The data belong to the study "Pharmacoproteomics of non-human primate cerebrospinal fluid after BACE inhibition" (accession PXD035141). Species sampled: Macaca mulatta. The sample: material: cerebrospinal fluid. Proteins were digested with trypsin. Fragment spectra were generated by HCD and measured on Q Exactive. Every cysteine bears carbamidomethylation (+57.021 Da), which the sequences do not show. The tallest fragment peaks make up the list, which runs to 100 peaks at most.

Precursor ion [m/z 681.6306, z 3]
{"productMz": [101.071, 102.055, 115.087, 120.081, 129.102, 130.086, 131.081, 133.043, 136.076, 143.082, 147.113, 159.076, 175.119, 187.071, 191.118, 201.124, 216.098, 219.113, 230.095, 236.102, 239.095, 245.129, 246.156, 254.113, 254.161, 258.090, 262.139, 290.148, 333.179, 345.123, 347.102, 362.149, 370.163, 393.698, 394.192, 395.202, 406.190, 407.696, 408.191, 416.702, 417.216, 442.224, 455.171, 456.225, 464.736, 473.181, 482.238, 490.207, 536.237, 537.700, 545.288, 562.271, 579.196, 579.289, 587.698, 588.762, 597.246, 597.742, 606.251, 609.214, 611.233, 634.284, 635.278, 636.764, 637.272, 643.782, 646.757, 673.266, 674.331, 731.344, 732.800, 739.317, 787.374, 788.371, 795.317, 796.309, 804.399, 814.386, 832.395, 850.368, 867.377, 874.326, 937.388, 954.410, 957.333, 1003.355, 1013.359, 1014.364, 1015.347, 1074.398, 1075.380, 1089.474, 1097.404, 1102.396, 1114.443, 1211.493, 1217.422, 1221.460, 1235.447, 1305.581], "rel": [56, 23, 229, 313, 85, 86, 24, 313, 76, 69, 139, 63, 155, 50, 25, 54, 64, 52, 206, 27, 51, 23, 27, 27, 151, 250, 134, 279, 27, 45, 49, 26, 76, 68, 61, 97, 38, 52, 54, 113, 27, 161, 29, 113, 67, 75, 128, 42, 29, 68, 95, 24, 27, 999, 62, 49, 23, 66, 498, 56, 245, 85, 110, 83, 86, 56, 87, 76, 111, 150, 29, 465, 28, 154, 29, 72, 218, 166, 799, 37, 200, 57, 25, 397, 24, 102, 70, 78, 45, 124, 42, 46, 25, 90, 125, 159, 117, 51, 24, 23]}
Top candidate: RPYQEGTPCSQCPSGYR (high)
Mods: only the fixed ones
Molecular formula: C84H127N27O29S2
Calculated mass: 2041.8734 Da
Bond coverage: 13 of 16
Identified fragments: y5 (579.289); b7 (832.395); y10^2 (606.251); y6 (739.317); y8 (954.410); immonium C(cam) (133.043); y5^2 (290.148); internal-PC (258.090); a7 (804.399); internal-PC-CO (230.095); y7 (867.377); b7-H2O (814.386); y10 (1211.493); y1 (175.119); b2 (254.161); b6 (731.344); y4 (482.238); y9 (1114.443); b7^2 (416.702); b8-H2O^2 (456.225); b5 (674.331); y3 (395.202); b4 (545.288); immonium Y (136.076); y6^2 (370.163); internal-PCSQ (473.181); y10-NH3^2 (597.742); internal-SQ (216.098); internal-GT (159.076); immonium Q (101.071); b11-H2O^2 (643.782); b7-NH3^2 (408.191); b7-H2O^2 (407.696); internal-EG (187.071); b10^2 (588.762); b9 (1089.474); internal-PCS (345.123); b12^2 (732.800); b9-H2O^2 (536.237); y9-NH3 (1097.404); y8-NH3 (937.388); internal-GT-CO (131.081); y10-H2O^2 (597.246); immonium E (102.055)